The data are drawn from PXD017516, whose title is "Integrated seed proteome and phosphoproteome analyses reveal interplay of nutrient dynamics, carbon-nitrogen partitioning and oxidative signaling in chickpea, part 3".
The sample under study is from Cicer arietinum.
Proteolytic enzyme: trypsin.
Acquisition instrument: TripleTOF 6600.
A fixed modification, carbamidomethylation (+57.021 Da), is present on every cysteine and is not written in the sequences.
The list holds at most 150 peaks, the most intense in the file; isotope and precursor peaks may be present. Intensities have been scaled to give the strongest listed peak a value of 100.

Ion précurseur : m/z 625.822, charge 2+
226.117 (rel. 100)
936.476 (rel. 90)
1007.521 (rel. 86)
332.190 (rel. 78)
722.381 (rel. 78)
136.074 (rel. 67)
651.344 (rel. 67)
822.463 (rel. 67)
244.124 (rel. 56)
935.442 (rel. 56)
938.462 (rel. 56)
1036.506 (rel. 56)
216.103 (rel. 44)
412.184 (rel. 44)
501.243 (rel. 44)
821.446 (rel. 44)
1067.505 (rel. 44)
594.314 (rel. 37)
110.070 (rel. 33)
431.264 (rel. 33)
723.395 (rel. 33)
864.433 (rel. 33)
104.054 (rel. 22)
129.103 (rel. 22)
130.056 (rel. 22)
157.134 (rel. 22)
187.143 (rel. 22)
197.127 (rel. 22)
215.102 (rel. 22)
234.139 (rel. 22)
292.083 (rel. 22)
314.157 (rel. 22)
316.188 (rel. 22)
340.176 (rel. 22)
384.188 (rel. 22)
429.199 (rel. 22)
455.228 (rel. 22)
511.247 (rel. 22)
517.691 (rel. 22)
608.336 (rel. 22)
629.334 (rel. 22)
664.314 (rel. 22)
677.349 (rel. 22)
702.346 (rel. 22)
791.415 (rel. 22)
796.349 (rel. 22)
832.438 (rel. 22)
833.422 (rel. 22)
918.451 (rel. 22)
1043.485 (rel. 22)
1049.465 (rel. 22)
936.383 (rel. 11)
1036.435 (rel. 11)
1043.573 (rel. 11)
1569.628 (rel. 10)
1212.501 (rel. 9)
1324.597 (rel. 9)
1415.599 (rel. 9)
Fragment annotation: 332.190 is y3 +GQK, 431.264 is y4 +V, 594.314 is y5 +Y, 651.344 is y6 +G, 722.381 is y7 +A, 821.446 is y8 +V, 936.476 is y9 +D, 1007.521 is y10 +A, 244.124 is b3 +GSV, 129.103 is y1-H2O, 918.451 is y9-H2O, 226.117 is b3-H2O, 412.184 is b5-H2O, 511.247 is b6-H2O, 215.102 is DV internal, 136.074 is imm. Y
First choice: GSVADVAGYVGQK
Assignment confidence: 99%
Modifications: none | Formula: C54H87N15O19 | Theoretical neutral mass: 1249.6303 Da | Matched intensity: 44% | Bonds covered: 8 of 12